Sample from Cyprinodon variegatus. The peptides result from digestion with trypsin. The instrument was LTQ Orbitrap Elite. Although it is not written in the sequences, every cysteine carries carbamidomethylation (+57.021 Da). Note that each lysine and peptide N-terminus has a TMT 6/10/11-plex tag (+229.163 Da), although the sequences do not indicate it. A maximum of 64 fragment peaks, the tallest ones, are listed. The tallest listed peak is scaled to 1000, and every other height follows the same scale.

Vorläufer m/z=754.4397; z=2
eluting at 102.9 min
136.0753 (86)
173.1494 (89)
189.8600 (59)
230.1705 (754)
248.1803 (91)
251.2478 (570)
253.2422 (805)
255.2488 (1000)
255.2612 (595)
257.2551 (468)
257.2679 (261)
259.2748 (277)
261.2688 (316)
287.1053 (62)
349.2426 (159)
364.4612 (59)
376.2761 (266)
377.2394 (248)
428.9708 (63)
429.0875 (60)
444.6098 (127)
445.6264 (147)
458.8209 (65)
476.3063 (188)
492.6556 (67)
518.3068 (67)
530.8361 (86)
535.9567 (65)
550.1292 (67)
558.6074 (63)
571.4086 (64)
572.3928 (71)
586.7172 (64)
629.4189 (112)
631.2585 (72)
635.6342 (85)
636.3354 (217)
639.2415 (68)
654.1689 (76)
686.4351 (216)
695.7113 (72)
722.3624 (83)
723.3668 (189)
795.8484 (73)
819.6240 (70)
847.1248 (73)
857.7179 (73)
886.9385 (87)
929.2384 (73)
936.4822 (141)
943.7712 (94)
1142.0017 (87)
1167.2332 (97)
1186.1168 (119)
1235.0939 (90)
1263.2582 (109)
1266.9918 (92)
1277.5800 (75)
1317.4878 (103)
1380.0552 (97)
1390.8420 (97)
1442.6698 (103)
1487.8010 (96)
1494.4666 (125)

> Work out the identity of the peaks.
376.2761 y1 +K, 572.3928 y3 +PV, 629.4189 y4 +G, 686.4351 y5 +G, 377.2394 b1 +F, 476.3063 b2 +V, 636.3354 b3 +C, 723.3668 b4 +S, 936.4822 b7 +VGG, 349.2426 a1, 230.1705 tag ion

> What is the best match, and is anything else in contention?
FVCSVGGPVK [0.99]

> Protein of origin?
Ketimine reductase mu-crystallin (A0A3Q2G1J1), residues 148 to 157.

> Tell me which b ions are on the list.
b1, b2, b3, b4 and b7.

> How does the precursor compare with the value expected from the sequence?
The expected m/z is 754.4390, making the error +0.9 ppm.

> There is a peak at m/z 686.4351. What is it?
m/z 686.4351 corresponds to y5, i.e. the last 5 residues (GGPVK), charge 1+.